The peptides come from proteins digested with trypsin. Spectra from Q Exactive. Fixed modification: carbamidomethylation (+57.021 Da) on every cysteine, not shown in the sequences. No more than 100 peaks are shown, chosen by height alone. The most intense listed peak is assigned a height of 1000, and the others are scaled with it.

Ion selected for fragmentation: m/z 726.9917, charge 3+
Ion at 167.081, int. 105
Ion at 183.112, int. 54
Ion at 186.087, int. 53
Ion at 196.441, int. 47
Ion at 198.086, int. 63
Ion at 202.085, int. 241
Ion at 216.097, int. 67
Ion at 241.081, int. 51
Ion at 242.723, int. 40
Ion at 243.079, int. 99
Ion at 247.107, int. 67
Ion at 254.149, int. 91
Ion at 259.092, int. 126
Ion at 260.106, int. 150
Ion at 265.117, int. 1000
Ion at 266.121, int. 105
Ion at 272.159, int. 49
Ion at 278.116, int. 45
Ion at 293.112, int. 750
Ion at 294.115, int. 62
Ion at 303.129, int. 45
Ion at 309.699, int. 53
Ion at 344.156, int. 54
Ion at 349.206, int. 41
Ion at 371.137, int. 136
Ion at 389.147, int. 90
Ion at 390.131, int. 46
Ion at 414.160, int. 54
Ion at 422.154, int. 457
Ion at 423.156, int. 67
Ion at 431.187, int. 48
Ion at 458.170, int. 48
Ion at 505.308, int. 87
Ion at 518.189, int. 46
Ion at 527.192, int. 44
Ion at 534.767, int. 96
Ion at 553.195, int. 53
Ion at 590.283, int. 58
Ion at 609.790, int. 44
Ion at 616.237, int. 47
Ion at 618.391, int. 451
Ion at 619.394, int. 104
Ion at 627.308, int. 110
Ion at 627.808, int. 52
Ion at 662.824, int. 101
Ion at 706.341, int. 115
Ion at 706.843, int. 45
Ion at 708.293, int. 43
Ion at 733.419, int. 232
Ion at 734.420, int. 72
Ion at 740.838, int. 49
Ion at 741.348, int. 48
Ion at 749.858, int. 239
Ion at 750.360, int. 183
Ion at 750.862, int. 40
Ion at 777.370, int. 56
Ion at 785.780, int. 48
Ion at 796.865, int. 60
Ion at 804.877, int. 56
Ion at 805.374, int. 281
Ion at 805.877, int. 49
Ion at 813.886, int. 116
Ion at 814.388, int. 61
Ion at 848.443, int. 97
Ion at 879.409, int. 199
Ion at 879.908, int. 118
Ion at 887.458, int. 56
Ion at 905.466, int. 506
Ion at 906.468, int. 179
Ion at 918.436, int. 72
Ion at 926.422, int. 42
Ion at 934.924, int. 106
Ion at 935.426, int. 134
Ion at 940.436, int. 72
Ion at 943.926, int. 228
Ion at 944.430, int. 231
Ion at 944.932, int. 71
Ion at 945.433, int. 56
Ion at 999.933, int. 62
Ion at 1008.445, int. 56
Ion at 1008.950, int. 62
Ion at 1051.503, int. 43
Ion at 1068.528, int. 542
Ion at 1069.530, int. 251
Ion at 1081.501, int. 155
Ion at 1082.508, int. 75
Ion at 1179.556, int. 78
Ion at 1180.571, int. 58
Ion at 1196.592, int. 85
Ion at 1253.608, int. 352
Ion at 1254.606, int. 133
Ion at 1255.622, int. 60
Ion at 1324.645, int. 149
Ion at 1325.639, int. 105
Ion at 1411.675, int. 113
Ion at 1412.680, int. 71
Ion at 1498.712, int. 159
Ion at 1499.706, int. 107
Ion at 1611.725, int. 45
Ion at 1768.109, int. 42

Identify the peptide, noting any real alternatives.
YEEMQSSAGQYGDDLRTTK
Confidence in the match: very strong
Other contenders: -

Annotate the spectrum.
internal-GQ	186.087
internal-QS-H2O	198.086
internal-QS	216.097
internal-EE-H2O	241.081
internal-EE	259.092
internal-MQ	260.106
a2	265.117
a2 M+1	266.121
b2	293.112
b2 M+1	294.115
internal-QSS	303.129
y5++	309.699
internal-SAGQ	344.156
y3	349.206
internal-EMQ-H2O	371.137
internal-EMQ	389.147
internal-EEM	390.131
b3	422.154
b3 M+1	423.156
y4	505.308
internal-EEMQ	518.189
y9++	534.767
b4	553.195
y10-NH3++	590.283
y5	618.391
y5 M+1	619.394
y11++	627.308
y11++ M+1	627.808
y12++	662.824
y13++	706.341
y13++ M+1	706.843
y6	733.419
y6 M+1	734.420
y14++	749.858
y14++ M+1	750.360
y14++ M+2	750.862
y15-H2O++	804.877
y15-NH3++	805.374
y15-NH3++ M+1	805.877
y15++	813.886
y15++ M+1	814.388
y7	848.443
y16++	879.409
y16++ M+1	879.908
y8-H2O	887.458
y8	905.466
y8 M+1	906.468
y17-H2O++	934.924
y17-H2O++ M+1	935.426
y17++	943.926
y17++ M+1	944.430
y17++ M+2	944.932
y17++ M+3	945.433
y18-NH3++	999.933
y18++	1008.445
y18++ M+1	1008.950
y9-NH3	1051.503
y9	1068.528
y9 M+1	1069.530
y10-NH3	1179.556
y10	1196.592
y11	1253.608
y11 M+1	1254.606
y12	1324.645
y12 M+1	1325.639
y13	1411.675
y13 M+1	1412.680
y14	1498.712
y14 M+1	1499.706

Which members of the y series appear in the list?
y3, y4, y5, y6, y7, y8, y9, y10, y11, y12, y13, y14, y15, y16, y17 and y18.

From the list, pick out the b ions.
b2, b3 and b4.

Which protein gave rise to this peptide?
Keratin 4 (LOC115583917, A0A671XAX9), residues 307 to 325; number of other genes with the same peptide: 1.